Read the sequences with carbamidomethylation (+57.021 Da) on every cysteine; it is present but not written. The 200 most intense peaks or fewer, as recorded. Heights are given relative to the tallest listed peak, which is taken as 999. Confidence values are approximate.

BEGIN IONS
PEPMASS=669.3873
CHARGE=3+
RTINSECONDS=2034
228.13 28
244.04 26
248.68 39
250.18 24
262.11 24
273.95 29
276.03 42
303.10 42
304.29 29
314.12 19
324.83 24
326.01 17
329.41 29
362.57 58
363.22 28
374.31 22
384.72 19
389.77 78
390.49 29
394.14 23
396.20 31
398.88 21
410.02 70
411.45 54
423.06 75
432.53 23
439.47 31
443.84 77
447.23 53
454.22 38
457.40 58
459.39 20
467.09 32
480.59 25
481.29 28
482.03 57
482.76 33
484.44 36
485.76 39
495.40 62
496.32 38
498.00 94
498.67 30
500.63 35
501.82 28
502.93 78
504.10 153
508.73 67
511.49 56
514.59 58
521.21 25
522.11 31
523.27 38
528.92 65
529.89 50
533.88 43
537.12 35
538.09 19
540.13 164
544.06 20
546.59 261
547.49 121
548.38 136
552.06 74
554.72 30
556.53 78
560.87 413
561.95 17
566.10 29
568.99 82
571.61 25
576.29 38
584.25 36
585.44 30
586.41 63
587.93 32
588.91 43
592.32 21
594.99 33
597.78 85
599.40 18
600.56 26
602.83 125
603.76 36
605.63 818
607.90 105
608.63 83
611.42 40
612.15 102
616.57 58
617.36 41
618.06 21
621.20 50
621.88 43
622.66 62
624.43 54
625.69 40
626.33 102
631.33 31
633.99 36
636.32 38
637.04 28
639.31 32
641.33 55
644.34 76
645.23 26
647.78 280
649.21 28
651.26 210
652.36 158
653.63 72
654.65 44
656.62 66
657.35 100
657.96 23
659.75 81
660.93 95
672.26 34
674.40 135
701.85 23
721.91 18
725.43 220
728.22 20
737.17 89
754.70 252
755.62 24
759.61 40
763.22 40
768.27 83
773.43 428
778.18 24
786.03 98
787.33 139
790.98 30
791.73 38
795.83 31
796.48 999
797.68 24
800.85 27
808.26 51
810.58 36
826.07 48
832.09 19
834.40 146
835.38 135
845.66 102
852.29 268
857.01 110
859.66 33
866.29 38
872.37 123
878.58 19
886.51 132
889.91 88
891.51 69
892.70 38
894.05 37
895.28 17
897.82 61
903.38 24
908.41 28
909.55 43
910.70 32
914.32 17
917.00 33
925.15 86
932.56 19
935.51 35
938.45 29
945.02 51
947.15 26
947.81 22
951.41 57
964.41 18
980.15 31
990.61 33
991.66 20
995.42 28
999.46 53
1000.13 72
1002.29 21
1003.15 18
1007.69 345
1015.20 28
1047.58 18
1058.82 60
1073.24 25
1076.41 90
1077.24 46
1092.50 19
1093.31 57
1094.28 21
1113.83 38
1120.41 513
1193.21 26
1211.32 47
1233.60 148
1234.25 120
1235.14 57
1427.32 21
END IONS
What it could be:
1) RLLDLNAPNIIVQNEKR (0.99)
Molecular formula: C87H152N28O26; Calculated monoisotopic mass: 2005.1433 Da; Error: -1.6 ppm; Cleavages seen: 8 of 16; Protein match: DNA-directed RNA polymerase subunit beta' (rpoC, A0A2T5IJC0); Residues: 270-286; Species: Trichococcus patagoniensis; Precursor neutral mass: 2005.140 Da; Order not fixed by the main ion series: R1-L5, P8-N9, Q13-E15, K16-R17
Ions assigned: 504.10 [b9++ or y13+++], 548.38 [y9-H2O++], 560.87 [b10++], 605.63 [y10++], 611.42 [b5], 657.35 [y5-NH3], 674.40 [y5], 725.43 [b6], 773.43 [y6], 796.48 [b7], 797.68 [b7 isotope], 852.29 [b15++], 886.51 [y7], 1007.69 [b9], 1233.60 [b11]

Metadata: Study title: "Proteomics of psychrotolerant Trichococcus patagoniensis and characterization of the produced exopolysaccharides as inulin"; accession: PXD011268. The sample is from Trichococcus patagoniensis. Recorded for this sample: strain: DSM 18806T; material: cells; treatment: growth at 30 °C; extract: French press lysate, in-gel tryptic digest; fraction: gel slice a. Digested with trypsin. Measured on LTQ Orbitrap (CID). Fragment tolerance: 0.5 m/z.